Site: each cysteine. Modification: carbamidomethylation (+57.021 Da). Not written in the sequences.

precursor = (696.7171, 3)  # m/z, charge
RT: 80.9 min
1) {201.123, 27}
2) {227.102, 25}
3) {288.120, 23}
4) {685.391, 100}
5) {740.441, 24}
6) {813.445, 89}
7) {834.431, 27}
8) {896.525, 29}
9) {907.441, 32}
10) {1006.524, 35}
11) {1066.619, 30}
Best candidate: GITDKVGYIQSLGAPEIQAK
Match confidence: 0.60
Runners-up: none in contention
Fragment ions: 201.123 is y2-NH3 | 227.102 is internal PE | 685.391 is y6 | 813.445 is y8 | 834.431 is b8

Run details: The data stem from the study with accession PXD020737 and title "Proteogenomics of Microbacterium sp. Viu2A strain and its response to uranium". Sample source (organism): Microbacterium sp. Experimental condition: strain: Viu2A. The protein sample was treated with trypsin for digestion. These spectra were measured on Q Exactive HF.